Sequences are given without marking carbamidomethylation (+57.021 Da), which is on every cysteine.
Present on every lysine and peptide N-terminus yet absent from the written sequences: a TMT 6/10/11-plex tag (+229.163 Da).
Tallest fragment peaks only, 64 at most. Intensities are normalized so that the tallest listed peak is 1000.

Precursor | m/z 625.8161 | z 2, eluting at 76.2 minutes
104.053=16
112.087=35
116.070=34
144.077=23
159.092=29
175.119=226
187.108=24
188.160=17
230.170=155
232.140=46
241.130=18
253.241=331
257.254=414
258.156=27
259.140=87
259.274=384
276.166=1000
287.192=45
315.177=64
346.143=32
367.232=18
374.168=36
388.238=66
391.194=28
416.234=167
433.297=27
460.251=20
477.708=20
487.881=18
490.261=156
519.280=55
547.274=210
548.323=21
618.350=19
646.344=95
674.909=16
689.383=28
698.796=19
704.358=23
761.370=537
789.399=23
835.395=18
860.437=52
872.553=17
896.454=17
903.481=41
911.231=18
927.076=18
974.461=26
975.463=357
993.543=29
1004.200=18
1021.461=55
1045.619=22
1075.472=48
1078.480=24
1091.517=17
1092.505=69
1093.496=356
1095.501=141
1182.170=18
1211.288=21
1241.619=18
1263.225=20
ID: GEMVDVDTR
P(correct): 99%
Modifications: only the fixed ones
Calculated monoisotopic mass: 1249.6175 Da
Share of listed intensity explained: 57%
Bond coverage: 8 of 8
From protein: Collagen, type VI, alpha (MGAL_10B022863, A0A8B6H779)
Precursor neutral mass: 1249.618 Da
Fragment assignments:
y1 +R: 175.12
y2 +T: 276.17
y3 +D: 391.19
y4 +V: 490.26
y6 +VD: 704.36
y7 +M: 835.40
b1 +G: 287.19
b2 +E: 416.23
b3 +M: 547.27
b4 +V: 646.34
b5 +D: 761.37
b6 +V: 860.44
b7 +D: 975.46
y2-H2O: 258.16
y2-NH3: 259.14
y3-NH3: 374.17
a2: 388.24
a3: 519.28
a4: 618.35
int. MVD: 346.14
immonium M: 104.05
immonium R-NH3: 112.09
tag ion: 230.17

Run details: The sample was prepared from Mytilus galloprovincialis. Sample details: run type: fraction series; material: gills; mixed conditions: control, solvent control (acetone) and TDCPP 10 µg/L at 7 and 28 days; extract: high pH reversed-phase peptide fraction; fraction: fraction 1. The enzyme used for digestion was trypsin. Run on LTQ Orbitrap Elite.